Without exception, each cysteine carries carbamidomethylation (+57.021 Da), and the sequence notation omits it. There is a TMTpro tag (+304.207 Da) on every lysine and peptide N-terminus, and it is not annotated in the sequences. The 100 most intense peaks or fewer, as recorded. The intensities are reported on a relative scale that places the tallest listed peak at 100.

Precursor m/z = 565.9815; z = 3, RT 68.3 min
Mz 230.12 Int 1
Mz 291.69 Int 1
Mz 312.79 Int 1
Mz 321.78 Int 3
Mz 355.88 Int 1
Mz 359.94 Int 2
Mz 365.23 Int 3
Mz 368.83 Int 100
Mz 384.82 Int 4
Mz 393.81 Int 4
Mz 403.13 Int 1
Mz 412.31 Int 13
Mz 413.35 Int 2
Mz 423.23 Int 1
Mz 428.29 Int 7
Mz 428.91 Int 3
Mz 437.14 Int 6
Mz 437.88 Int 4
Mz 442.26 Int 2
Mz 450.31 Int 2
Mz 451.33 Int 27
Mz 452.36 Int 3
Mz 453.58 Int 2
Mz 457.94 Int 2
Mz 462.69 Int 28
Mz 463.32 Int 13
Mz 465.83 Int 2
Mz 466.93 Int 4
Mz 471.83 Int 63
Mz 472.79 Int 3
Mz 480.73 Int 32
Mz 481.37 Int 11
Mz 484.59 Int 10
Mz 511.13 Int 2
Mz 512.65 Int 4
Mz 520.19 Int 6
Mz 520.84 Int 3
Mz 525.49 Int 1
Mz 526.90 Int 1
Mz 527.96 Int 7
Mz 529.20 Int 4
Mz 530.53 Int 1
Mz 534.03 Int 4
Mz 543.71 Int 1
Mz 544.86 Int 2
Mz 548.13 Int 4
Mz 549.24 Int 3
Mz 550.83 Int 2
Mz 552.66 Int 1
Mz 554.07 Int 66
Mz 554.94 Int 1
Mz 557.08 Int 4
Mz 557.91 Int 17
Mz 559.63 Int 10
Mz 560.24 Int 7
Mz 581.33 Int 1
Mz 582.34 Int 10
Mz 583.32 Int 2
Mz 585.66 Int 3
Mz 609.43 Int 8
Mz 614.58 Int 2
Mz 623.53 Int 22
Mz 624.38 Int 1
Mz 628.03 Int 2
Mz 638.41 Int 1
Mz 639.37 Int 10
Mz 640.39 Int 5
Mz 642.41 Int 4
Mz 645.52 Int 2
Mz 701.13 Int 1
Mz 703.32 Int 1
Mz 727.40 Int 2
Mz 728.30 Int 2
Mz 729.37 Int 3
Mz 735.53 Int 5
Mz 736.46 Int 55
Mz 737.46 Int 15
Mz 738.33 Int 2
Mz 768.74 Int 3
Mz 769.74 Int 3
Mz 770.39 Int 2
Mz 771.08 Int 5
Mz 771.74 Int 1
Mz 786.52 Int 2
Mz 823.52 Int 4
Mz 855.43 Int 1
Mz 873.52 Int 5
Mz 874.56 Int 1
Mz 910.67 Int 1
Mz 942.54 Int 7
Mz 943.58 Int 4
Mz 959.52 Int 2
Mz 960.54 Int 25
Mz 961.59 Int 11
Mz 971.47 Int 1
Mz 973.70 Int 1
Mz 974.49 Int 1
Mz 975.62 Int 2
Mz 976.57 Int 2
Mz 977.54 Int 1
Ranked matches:
1) HSLSGSSPGMK - 99%
Precursor mass error: -2.6 ppm
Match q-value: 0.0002
Protein: Serine/arginine repetitive matrix protein 2 (SRRM2, Q9UQ35)
Protein's organism: Homo sapiens
Order not shown by the fragments: H1-L3
Assignments: 368.83 [y4++]; 471.83 [b7-H2O++]; 736.46 [y4]; 480.73 [b7++]; 451.33 [y1]; 960.54 [b7]; 623.53 [b10++]; 557.91 [b9++]; 737.46 [y4 iso1]; 412.31 [y5++]; 961.59 [b7 iso1]; 582.34 [y2]; 639.37 [y3]; 484.59 [y7++]; 527.96 [y8++]; 942.54 [b7-H2O]; 640.39 [y3 iso1]; 873.52 [b6]; 393.81 [b5++]; 823.52 [y5]; 642.41 [b3]; 943.58 [b7-H2O iso1]; 452.36 [y1 iso1]; 729.37 [b4]; 365.23 [b4++]; 786.52 [b5]; 583.32 [y2 iso1]; 874.56 [b6 iso1]

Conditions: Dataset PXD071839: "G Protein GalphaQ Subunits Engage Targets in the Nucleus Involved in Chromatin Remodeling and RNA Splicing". Material from Homo sapiens was analysed. The sample: strain: HEK293A; material: cells; extract: streptavidin pulldown of biotinylated proteins; multiplexed conditions: Galphaq(Q209L)-TurboID, Galphaq(wild type)-TurboID, TurboID-CaaX control. Protease: trypsin. Instrument = Orbitrap Fusion; fragmentation = CID. The fragment scans are low resolution (about ±0.5 m/z).